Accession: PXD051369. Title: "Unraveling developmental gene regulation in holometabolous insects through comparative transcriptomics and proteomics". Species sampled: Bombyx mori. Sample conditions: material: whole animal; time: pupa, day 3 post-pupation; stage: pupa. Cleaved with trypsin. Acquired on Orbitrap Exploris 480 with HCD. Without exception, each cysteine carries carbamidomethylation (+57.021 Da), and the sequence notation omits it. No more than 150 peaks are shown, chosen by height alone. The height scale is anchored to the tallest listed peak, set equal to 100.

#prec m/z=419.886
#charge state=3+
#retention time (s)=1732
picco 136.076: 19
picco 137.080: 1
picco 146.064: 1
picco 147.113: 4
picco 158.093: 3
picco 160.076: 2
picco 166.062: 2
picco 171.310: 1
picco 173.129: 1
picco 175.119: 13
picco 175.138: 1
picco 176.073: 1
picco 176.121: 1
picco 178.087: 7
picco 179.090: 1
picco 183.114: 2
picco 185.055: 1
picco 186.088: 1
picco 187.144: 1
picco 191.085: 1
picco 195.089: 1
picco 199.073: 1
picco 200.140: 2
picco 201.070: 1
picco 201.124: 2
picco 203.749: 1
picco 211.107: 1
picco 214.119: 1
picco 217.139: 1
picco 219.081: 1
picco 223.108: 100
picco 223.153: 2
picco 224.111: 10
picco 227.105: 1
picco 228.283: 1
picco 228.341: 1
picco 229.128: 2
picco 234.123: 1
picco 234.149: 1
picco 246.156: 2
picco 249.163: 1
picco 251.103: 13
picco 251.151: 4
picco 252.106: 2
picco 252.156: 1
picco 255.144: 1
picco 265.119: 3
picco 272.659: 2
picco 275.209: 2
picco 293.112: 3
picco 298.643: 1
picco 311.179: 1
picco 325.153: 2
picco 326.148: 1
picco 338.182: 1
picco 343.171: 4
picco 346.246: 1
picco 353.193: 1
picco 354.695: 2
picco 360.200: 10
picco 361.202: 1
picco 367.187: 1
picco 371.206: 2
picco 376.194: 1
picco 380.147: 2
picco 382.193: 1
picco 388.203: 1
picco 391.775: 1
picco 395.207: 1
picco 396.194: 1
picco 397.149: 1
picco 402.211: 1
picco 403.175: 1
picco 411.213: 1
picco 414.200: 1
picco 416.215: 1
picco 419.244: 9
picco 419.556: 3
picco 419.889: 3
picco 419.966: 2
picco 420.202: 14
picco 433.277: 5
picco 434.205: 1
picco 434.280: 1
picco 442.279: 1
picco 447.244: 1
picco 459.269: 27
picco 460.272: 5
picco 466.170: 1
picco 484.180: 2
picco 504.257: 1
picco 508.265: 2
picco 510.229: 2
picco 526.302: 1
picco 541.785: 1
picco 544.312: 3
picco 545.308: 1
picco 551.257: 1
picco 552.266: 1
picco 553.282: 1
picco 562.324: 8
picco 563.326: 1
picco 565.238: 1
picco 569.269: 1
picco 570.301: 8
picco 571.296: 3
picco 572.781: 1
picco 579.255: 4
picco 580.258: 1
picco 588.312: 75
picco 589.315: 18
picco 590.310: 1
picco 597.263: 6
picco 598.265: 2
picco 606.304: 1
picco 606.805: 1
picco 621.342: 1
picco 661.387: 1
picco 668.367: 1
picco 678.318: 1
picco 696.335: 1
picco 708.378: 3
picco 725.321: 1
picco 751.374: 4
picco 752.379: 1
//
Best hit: IHGSDSVESAKK (0.90)
PTMs: none
Molecular formula: C52H88N16O20
Calculated mass: 1256.6361 Da
Bonds covered: 10 of 11
Species: Bombyx mori
Termini: one end was not made by the enzyme
Matched peaks: y1 147.113 | y2 275.209 | y3 346.246 | y4 433.277 | y4^2 217.139 | y5 562.324 | y6 661.387 | y10^2 504.257 | y11^2 572.781 | y11^3 382.193 | b2 251.151 | b4 395.207 | b5 510.229 | b6 597.263 | b7 696.335 | y5-18 544.312 | y5-18^2 272.659 | b6-18 579.255 | b7-18 678.318 | a2 223.153 | a6 569.269 | parent^3 419.889 | b2 isotope 252.156 | y4 isotope 434.280 | y5 isotope 563.326 | b6-18 isotope 580.258 | b6 isotope 598.265